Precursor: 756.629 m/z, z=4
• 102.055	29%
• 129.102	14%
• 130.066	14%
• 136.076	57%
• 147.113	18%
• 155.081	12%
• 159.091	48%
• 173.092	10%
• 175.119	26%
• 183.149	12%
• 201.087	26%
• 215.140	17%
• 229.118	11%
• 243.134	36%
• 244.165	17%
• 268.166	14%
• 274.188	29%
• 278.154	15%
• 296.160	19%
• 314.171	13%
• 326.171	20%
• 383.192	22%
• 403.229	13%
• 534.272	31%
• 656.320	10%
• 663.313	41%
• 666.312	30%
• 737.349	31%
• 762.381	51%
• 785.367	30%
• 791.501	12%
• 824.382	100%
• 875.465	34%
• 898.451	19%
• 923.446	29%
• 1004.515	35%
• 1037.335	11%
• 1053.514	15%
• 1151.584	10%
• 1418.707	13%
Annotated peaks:
m/z 147.113: y1
m/z 278.154: y2
m/z 666.312: y6
m/z 737.349: y7
m/z 824.382: y8
m/z 923.446: y9
m/z 1418.707: y14
m/z 201.087: b2
m/z 314.171: b3
m/z 656.320: b7
m/z 785.367: b8
m/z 898.451: b9
m/z 129.102: y1-H2O
m/z 296.160: b3-H2O
m/z 102.055: a1
m/z 173.092: a2
m/z 155.081: int(GP)
m/z 215.140: int(EL-CO)
m/z 229.118: int(VE)
m/z 243.134: int(EL)
m/z 268.166: int(GPI)
m/z 326.171: int(PID)
m/z 383.192: int(GPID)
m/z 136.076: immonium Y
m/z 159.091: immonium W
Proposed peptides:
1. EAIADGVELIGYTSWGPIDLVSASTAEMK - 90%
Modifications: none; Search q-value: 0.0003; Protein's organism: Bacillus subtilis

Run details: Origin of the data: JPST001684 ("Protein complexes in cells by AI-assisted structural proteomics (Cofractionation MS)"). In terms of species, the sample is from Bacillus subtilis subsp. subtilis str. 168. Sample conditions: strain: 168. The digesting enzyme was trypsin. Measured on Q Exactive.